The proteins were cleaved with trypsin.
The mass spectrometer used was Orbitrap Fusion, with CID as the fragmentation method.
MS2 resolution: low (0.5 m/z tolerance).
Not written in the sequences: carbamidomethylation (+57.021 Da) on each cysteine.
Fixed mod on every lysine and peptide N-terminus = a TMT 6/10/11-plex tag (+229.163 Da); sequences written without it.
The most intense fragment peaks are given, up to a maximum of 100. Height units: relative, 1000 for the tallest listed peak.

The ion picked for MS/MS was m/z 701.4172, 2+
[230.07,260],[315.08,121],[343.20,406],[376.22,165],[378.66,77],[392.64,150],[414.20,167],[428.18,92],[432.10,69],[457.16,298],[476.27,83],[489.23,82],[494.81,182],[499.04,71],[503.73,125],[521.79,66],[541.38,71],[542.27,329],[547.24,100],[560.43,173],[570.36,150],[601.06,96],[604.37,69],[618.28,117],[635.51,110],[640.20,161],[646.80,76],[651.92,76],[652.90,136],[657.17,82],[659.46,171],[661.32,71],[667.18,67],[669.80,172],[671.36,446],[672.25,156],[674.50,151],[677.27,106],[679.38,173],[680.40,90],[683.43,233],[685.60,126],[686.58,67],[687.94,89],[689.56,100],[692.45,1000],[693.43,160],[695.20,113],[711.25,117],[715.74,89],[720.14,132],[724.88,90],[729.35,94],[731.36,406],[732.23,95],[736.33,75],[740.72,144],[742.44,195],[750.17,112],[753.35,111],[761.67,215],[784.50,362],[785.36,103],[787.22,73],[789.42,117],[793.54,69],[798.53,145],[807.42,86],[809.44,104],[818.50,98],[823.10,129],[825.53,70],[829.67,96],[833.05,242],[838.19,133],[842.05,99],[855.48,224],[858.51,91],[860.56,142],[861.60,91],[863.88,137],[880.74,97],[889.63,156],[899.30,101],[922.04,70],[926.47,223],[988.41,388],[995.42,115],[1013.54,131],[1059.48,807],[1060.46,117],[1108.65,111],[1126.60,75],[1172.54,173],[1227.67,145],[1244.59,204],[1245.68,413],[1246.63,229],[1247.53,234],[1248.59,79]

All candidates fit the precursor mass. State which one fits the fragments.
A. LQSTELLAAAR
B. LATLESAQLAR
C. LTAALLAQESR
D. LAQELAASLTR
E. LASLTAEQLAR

Answer: D

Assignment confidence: 99%
Fragment assignments:
343.20  b1
414.20  b2
476.27  y4
494.81  y9^2
542.27  b3
547.24  y5
618.28  y6
671.36  b4
672.25  b4 isotope
692.45  p-H2O^2
731.36  y7
732.23  y7 isotope
784.50  b5
785.36  b5 isotope
855.48  b6
926.47  b7
988.41  y9
995.42  b8-H2O
1013.54  b8
1059.48  y10
1060.46  y10 isotope
1108.65  b9-H2O
1126.60  b9
1227.67  b10